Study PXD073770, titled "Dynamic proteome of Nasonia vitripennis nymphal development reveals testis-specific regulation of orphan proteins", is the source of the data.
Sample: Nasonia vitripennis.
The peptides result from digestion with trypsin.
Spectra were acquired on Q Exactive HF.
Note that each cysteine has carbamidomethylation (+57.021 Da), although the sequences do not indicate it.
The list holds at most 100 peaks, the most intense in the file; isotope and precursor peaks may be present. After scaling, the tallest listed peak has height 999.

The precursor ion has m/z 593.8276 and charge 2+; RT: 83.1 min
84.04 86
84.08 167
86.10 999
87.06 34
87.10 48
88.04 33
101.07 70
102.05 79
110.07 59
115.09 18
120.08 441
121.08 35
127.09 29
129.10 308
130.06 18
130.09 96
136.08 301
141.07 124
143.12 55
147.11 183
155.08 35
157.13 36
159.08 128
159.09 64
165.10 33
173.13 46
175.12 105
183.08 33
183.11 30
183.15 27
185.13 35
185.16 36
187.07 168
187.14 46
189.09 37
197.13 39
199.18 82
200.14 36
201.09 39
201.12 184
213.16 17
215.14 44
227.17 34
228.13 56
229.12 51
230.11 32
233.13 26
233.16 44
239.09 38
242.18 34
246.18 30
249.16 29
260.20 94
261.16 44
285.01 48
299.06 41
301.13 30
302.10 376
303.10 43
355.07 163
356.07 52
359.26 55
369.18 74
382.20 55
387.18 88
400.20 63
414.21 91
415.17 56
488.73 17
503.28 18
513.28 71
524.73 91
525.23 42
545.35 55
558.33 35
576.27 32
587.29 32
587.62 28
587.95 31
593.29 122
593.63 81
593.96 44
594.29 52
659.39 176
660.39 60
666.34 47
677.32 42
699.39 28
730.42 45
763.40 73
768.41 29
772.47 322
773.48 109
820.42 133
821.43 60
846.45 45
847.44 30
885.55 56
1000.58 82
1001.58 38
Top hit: ADDIINWVLK
Chance of being right: 0.99
Formula: C55H87N13O16
Theoretical neutral mass: 1185.6394 Da
Explained intensity: 47%
Bond coverage: 8 of 9
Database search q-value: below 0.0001
Organism: Nasonia vitripennis
Neutral mass: 1185.641 Da
What each peak is: 84.08: Imm-K-NH3, 86.10: Imm-L/I, 87.06: Imm-N, 87.10: Imm-L/I 13C, 88.04: Imm-D, 129.10: y1-H2O, 130.09: y1-NH3, 147.11: y1, 159.08: a2, 159.09: Imm-W, 187.07: b2, 242.18: y2-H2O, 260.20: y2, 302.10: b3, 303.10: b3 13C, 359.26: y3, 400.20: int NWV, 414.21: int INW, 513.28: int INWV, 545.35: y4, 659.39: y5, 660.39: y5 13C, 772.47: y6, 773.48: y6 13C, 885.55: y7, 1000.58: y8, 1001.58: y8 13C
Likely also present: FKLFFYLGPYQEVK, charge 3, m/z 593.66; its peaks: 246.18: y2, 503.28: y4, 666.34: y5, 763.40: y6, 820.42: y7, 846.45: b6